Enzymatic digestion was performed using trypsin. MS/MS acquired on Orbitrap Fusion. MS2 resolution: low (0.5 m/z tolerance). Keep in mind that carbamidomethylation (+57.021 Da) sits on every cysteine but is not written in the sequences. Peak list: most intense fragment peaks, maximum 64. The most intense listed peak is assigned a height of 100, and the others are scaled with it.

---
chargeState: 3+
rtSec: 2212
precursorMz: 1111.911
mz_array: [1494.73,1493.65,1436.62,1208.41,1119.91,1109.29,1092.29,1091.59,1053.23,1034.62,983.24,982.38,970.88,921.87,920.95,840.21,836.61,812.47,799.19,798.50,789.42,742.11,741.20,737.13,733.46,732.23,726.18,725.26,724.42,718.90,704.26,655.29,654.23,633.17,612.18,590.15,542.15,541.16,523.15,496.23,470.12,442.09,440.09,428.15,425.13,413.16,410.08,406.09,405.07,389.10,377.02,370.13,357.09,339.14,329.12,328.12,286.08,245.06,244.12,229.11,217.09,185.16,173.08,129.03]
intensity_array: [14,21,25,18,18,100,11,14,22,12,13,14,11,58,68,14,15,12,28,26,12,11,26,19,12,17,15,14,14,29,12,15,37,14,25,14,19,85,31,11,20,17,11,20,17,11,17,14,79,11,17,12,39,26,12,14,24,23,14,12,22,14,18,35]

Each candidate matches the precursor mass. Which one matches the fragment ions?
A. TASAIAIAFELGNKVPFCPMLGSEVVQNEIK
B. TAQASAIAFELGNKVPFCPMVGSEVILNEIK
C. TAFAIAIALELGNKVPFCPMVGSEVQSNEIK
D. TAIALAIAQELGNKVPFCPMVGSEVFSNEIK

TAIALAIAQELGNKVPFCPMVGSEVFSNEIK, candidate D. Totals of matched b and y ions: 3 for A, 3 for B, 4 for C and 23 for D.

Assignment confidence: 99%
Marked peaks: [(389.10, "y3"), (590.15, "y5"), (737.13, "y6"), (1109.29, "y10"), (1208.41, "y11"), (1436.62, "y13"), (718.90, "y13^2+"), (920.95, "y16^2+"), (970.88, "y17^2+"), (1034.62, "y18^2+"), (1091.59, "y19^2+"), (1119.91, "y20^2+"), (173.08, "b2"), (286.08, "b3"), (357.09, "b4"), (470.12, "b5"), (541.16, "b6"), (654.23, "b7"), (725.26, "b8"), (982.38, "b10"), (1493.65, "b15"), (129.03, "y1-H2O"), (1092.29, "y10-NH3"), (339.14, "b4-H2O"), (523.15, "b6-H2O"), (542.15, "b6 M+1"), (655.29, "b7 M+1"), (1494.73, "b15 M+1")]